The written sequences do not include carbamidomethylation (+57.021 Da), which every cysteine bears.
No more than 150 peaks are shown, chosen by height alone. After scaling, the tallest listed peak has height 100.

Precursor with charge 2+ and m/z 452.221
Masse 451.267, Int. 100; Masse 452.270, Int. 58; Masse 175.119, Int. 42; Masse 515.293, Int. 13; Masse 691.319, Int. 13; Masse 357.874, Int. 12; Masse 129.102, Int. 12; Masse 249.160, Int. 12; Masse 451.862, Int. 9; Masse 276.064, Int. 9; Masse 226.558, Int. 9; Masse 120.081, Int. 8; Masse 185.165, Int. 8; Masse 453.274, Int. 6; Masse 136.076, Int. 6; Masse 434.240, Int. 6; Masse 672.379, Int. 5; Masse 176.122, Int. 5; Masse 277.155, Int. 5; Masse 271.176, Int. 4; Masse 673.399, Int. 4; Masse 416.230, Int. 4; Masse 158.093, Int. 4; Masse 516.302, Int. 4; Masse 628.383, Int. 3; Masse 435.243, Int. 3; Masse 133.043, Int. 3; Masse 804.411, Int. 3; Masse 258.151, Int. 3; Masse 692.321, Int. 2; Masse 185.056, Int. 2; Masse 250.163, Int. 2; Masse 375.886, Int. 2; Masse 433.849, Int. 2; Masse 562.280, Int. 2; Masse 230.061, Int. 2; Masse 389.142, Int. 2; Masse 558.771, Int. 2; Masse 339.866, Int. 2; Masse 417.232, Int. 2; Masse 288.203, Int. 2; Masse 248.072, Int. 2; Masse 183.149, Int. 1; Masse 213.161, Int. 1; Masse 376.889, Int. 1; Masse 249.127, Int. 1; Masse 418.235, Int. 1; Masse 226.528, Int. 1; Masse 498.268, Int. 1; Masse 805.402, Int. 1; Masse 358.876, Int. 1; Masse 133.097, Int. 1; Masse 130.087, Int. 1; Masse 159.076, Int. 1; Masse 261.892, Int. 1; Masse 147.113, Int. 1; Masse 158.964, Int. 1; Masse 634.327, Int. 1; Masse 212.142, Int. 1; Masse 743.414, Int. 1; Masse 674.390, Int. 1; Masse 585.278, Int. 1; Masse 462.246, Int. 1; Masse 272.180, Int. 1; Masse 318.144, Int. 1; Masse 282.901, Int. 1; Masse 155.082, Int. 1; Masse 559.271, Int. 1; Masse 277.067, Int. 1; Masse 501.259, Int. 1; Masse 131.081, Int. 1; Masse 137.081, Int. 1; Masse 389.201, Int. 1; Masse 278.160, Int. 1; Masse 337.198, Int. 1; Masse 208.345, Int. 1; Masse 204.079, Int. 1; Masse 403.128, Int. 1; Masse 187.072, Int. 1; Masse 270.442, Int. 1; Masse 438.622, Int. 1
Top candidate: CDLPTAAR - 90%
Modified residues: only the fixed ones; Chemical formula: C36H62N12O13S; Calculated monoisotopic mass: 902.4280 Da; Cleavages seen: 4 of 7; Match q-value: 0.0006; Order not shown by the fragments: P4-A7
Ions assigned:
| m/z | ion |
|---|---|
| 175.119 | y1 |
| 515.293 | y5 |
| 276.064 | b2 |
| 176.122 | y1 13C |
| 158.093 | y1-NH3 |
| 628.383 | y6 |
| 133.043 | a1 |
| 258.151 | y5++ |
| 389.142 | b3 |
| 248.072 | a2 |
| 498.268 | y5-NH3 |
| 743.414 | y7 |
| 277.067 | b2 13C |

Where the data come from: The sample originates from Fomitopsis pinicola. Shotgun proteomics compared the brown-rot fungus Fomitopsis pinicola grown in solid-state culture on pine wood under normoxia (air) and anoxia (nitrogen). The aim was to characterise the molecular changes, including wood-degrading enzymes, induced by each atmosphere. The peptides result from digestion with trypsin. What were the spectra measured on? Orbitrap Exploris 480.